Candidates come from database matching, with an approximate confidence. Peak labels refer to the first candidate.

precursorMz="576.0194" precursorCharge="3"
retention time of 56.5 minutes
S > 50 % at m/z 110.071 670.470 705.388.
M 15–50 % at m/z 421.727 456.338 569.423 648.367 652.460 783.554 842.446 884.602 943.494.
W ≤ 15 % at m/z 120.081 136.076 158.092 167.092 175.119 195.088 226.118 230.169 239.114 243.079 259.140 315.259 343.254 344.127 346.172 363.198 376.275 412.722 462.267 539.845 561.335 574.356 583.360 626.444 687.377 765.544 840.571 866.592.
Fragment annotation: immonium H 110.07, y7 705.39, b4 670.47, b3 569.42, y8 842.45, b2 456.34, y8^2 421.73, b6 884.60, y6 648.37, b5 783.55, b4-H2O 652.46, y9 943.49, b6-H2O 866.59, y1 175.12, b1 343.25, internal HG 195.09, b5-H2O 765.54, y5 561.34, y4 462.27, tag ion 230.17, b9^2 583.36, b8^2 539.85, y7-H2O 687.38, y3-NH3 346.17, internal TH 239.11, internal HG-CO 167.09, y8-H2O^2 412.72, y3 363.20, y2-NH3 259.14, a1 315.26, b9-H2O^2 574.36, y1-NH3 158.09
Possible sequences:
1) [+229.1629]-LILTLTHGSVVSTR	0.99
Modified residues: a TMT 6/10/11-plex tag on the N-terminus
Molecular formula: C74[13C]4H137N20[15N]O22
Bond coverage: 12 of 13
Source protein: Fatty acid-binding protein, heart (Fabp3, P11404)
Protein positions: 114-127
Protein's organism: Mus musculus
Observed mass: 1725.036 Da
Residues whose order the peaks leave open: S12-T13

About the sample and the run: The biological material was derived from Mus musculus. Recorded for this sample: strain: C57BL/6N; sex: male and female mixed in TMT set. Digestion enzyme: trypsin. Fragmentation: HCD; instrument: Orbitrap Exploris 240.